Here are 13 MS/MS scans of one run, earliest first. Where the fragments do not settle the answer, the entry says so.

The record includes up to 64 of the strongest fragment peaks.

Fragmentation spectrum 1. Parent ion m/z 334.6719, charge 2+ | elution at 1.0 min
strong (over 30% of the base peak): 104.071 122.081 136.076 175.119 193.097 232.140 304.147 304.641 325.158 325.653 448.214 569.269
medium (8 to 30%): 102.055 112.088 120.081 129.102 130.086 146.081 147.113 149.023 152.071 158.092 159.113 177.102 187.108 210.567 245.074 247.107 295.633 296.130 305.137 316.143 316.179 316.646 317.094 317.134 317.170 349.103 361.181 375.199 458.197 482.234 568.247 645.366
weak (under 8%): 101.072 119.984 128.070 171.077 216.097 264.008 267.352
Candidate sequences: not identified

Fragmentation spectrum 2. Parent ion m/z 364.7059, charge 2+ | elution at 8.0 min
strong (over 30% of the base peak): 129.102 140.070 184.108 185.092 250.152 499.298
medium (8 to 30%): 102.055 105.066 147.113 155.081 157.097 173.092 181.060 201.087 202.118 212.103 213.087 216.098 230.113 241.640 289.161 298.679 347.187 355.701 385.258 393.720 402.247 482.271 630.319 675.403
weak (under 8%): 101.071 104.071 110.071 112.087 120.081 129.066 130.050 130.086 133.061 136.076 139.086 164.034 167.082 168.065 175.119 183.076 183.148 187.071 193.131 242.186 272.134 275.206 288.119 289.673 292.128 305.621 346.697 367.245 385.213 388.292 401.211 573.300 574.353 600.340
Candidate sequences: unidentified

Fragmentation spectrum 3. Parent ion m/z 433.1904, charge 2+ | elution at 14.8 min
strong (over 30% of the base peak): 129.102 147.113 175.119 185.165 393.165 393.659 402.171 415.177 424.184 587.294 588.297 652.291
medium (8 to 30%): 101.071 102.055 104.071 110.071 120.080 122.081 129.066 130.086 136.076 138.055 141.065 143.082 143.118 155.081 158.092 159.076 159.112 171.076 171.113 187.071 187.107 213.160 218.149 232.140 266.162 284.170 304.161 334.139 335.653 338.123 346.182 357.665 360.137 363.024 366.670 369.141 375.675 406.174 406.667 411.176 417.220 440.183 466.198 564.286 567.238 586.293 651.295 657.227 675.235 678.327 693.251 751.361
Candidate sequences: no reliable match

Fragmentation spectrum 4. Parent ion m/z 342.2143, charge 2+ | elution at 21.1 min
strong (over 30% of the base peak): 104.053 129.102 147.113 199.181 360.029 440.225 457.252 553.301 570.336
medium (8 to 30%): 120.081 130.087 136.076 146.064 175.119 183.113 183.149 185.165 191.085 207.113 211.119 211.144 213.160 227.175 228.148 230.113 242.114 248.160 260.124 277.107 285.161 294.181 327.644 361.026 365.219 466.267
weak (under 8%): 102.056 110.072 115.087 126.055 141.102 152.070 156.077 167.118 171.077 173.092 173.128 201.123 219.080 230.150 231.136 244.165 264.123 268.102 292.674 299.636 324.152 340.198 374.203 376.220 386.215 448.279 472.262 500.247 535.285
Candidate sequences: unassigned

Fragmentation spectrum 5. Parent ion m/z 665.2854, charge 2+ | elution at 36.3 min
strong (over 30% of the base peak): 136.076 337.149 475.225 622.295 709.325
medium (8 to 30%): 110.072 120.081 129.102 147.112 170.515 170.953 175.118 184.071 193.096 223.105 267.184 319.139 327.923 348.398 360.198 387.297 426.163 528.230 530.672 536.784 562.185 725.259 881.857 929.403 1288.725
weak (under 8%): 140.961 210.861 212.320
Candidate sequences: none found

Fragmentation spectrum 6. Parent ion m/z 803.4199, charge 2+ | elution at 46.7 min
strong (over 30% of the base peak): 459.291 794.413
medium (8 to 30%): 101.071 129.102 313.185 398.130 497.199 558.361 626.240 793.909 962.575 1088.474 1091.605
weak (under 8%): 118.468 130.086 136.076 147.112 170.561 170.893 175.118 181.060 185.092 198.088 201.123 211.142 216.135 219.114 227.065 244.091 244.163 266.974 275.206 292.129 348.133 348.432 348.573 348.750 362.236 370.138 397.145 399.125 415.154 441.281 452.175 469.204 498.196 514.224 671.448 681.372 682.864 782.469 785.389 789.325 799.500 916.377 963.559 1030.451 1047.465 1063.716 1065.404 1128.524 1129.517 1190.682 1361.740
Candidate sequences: unidentified

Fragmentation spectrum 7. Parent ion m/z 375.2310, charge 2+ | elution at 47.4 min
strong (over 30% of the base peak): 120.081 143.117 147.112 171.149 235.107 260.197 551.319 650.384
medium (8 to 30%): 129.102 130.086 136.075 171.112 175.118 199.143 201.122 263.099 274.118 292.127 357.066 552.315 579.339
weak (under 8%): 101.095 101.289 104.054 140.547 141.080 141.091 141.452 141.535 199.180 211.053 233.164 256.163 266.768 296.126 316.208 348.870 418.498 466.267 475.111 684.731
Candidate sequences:
1. VVGSFLK (80%)
Explained peaks: {"immonium F": 120.081, "y1-H2O": 129.102, "y1-NH3": 130.086, "y1": 147.112, "a2": 171.149, "b2": 199.143, "int(SF)": 235.107, "b3": 256.163, "y2": 260.197, "int(GSF-H2O)": 274.118, "int(GSF)": 292.127, "y5": 551.319, "y6": 650.384}

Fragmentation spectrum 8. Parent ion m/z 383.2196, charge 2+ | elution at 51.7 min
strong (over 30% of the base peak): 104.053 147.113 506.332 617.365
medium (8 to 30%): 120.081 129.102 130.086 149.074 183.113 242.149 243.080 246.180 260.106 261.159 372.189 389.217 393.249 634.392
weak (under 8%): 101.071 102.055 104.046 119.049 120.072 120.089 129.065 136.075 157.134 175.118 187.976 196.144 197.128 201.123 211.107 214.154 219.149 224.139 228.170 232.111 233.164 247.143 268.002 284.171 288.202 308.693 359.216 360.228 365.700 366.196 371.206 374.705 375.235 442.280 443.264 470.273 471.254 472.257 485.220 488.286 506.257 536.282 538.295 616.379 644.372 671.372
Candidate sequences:
1. LFAGMVK (50%)
Explained peaks: {"int(AG-CO)": 101.071, "immonium M": 104.053, "immonium F": 120.081, "int(AG)": 129.065, "y1-H2O": 129.102, "y1-NH3": 130.086, "y1": 147.113, "y2-H2O": 228.170, "a2": 233.164, "y2": 246.180, "int(AGM)": 260.106, "b2": 261.159, "b4-H2O": 371.206, "prec-NH3²⁺": 374.705, "b4": 389.217}

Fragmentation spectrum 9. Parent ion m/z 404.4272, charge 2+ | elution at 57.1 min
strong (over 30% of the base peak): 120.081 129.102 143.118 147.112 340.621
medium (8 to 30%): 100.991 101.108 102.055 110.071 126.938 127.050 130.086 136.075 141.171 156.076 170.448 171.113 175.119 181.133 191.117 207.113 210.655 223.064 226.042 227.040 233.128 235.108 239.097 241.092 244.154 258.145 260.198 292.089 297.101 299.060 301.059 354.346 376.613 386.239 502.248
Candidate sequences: no peptide assigned

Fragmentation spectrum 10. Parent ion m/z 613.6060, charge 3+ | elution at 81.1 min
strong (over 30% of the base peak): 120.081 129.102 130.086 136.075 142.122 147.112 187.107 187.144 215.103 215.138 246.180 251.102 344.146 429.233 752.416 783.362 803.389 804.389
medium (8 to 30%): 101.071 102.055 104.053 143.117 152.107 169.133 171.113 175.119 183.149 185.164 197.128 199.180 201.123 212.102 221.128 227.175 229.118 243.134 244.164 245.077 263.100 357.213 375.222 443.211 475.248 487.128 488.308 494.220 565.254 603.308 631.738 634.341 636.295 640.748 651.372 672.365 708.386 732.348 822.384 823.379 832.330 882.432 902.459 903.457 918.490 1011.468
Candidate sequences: not identified
Part of the spectrum fits: LLEYGNMLVAEQDNVK [z=3] - y1 147.112, b2 227.175, y2 246.180, y4 475.248, y5 603.308, y6 732.348, y7 803.389, y8 902.459

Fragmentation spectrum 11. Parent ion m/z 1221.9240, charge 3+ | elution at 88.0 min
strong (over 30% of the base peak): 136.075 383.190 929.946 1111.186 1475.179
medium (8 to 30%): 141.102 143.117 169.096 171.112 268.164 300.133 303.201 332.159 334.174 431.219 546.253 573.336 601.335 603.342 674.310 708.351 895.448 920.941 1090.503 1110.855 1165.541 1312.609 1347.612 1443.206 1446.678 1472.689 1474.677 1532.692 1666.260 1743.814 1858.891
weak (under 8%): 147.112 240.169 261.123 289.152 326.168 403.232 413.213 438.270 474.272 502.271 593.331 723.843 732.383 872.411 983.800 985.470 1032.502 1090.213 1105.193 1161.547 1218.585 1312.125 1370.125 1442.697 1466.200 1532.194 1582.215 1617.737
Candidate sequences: not identified

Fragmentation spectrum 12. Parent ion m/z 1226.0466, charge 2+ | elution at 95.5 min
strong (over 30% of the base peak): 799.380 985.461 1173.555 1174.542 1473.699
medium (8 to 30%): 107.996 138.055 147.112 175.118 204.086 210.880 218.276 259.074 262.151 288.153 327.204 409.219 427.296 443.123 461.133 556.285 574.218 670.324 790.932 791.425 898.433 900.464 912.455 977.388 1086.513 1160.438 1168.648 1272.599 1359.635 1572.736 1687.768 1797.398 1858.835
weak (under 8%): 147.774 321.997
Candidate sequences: no reliable match

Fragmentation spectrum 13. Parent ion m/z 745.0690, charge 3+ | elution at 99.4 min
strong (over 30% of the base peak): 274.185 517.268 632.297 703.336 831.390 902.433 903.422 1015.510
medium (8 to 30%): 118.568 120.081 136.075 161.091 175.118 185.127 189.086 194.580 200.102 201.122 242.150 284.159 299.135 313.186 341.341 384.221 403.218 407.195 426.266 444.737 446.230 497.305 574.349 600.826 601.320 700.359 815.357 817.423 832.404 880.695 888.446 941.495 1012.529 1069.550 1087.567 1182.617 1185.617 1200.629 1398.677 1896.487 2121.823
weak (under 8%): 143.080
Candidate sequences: no confident match

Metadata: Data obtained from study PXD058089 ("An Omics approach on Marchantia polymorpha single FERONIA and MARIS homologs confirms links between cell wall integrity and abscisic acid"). Biological source: Marchantia polymorpha. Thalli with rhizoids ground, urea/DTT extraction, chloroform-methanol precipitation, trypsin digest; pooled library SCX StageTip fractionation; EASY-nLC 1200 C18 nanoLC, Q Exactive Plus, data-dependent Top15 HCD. Conditions of this sample: run type: fraction series; material: thallus with rhizoids; pooled conditions: Tak-1, Tak-2, Mpfer-1, Mpmri-1; extract: strong cation exchange fractionation; fraction: SCX fraction 6. The digesting enzyme was trypsin. The peptide ions were fragmented by HCD; the mass spectrometer was Q Exactive Plus.